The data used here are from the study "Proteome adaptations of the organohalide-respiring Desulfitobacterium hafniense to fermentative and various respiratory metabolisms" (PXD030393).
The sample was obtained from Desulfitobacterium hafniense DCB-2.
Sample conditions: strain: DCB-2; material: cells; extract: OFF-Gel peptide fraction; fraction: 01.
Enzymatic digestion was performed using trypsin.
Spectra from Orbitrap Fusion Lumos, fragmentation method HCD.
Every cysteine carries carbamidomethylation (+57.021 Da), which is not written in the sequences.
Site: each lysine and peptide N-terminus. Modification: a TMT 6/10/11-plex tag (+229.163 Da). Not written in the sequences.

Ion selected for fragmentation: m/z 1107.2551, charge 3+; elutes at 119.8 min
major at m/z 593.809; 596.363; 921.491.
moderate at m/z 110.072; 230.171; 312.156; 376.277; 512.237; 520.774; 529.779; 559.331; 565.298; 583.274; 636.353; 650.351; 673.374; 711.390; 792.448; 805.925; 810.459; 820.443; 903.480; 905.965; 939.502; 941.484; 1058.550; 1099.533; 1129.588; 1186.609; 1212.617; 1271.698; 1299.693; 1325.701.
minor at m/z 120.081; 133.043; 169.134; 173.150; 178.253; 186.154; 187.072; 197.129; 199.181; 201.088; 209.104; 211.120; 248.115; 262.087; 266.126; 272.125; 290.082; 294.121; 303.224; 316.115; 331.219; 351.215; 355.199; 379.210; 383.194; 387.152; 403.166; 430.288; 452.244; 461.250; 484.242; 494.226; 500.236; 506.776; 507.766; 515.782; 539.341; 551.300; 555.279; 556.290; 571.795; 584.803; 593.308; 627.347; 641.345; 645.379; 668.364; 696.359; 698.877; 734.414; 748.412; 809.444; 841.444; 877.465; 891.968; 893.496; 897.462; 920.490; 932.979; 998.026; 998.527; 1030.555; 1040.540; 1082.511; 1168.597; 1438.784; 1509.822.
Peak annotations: 593.809 (b9++), 596.363 (y3), 921.491 (b6), 820.443 (b5), 110.072 (H immonium), 650.351 (b10++), 673.374 (b4), 529.779 (b7++), 711.390 (y4), 376.277 (y1), 1099.533 (y7), 230.171 (cleaved tag), 1299.693 (b10), 903.480 (b6-H2O), 565.298 (b8++), 312.156 (internal PVD), 1186.609 (b9), 805.925 (b13++), 1058.550 (b7), 905.965 (b15++), 1212.617 (y8), 941.484 (b16++), 583.274 (internal PVDAEA), 810.459 (y5), 559.331 (b3), 1129.588 (b8), 1325.701 (y9), 520.774 (b7-H2O++), 939.502 (y6), 512.237 (internal PVDAE), 792.448 (y5-H2O), 1271.698 (a10), 169.134 (internal PV-CO), 383.194 (internal PVDA), 841.444 (b14++), 893.496 (a6), 539.341 (y2), 1030.555 (a7), 430.288 (b2), 331.219 (b1), 266.126 (internal HAG), 387.152 (internal DAEA), 584.803 (b9-H2O++), 209.104 (internal HA), 290.082 (internal CE), 120.081 (F immonium), 197.129 (internal PV), 748.412 (b12++), 1040.540 (b7-H2O), 1438.784 (y10), 998.527 (b17++ isotope), 316.115 (internal DAE), 1082.511 (y7-NH3), 379.210 (internal HAGL), 461.250 (y6-H2O++), 698.877 (b11++), 201.088 (internal AE), 645.379 (a4), 1509.822 (y11), 272.125 (internal AEA), 556.290 (b8-H2O++), 303.224 (a1), 403.166 (internal LCE), 262.087 (internal CE-CO), 932.979 (b16-NH3++), 641.345 (b10-H2O++), 998.026 (b17++), 187.072 (internal DA), 1168.597 (b9-H2O), 133.043 (C(cam) immonium)
Hits:
* TVENFTHAGLPVDAEAILLCEVDGYK - confident
Molecular formula: C143[13C]8H237N33[15N]2O46S | Calculated monoisotopic mass: 3318.7212 Da | Intensity explained: 90% | Bond coverage: 25 of 25